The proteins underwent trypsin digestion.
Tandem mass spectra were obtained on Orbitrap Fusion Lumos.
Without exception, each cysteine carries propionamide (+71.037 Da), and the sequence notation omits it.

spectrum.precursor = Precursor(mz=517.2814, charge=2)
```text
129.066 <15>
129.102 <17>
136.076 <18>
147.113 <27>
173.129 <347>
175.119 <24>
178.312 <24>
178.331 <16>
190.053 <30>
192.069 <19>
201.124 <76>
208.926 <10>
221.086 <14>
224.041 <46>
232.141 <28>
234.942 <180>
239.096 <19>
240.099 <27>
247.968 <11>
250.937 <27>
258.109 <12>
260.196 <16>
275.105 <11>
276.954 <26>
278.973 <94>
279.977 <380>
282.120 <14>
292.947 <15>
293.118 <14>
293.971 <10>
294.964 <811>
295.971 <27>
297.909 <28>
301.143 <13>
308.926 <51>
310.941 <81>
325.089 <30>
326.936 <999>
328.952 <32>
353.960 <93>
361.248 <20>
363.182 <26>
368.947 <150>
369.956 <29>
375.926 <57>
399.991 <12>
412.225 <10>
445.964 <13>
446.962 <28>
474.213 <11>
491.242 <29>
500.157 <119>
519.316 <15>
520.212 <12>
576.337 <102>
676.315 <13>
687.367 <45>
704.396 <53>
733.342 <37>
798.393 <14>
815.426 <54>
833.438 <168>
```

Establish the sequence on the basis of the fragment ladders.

The precursor at m/z 517.2814, charge 2+, has a neutral mass of 1032.548 Da.

y ladder from the C-terminus, baseline water + proton = 19.018:
y1 147.113: +128.095 = K
y2 260.196: +113.083 = L/I
y3 361.248: +101.052 = T
y5 519.316: +158.068 = a gap that may be A + S, or G + T (this step gives no order)
y6 576.337: +57.021 = G
y7 704.396: +128.059 = Q
y8 833.438: +129.042 = E
Mass difference, last y ion to MH+: 200.12 = a gap that may be L/I + S, or T + V (this step gives no order)

Partial sequence: [200.12]EQG[158.068]TLK. I and L are not distinguished.

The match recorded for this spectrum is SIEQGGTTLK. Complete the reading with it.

200.12 = SI (calculated 200.116)
158.068 = GT (calculated 158.069)
Whole peptide: calculated 1032.545 Da, measured 1032.548.

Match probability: 0.99
Annotated peaks: 173.129 = a(2)+; 833.438 = y(8)+; 576.337 = y(6)+; 201.124 = b(2)+; 815.426 = y(8)-H2O+; 704.396 = y(7)+; 687.367 = y(7)-NH3+; 147.113 = y(1)+; 361.248 = y(3)+; 129.102 = y(1)-H2O+; 260.196 = y(2)+; 519.316 = y(5)+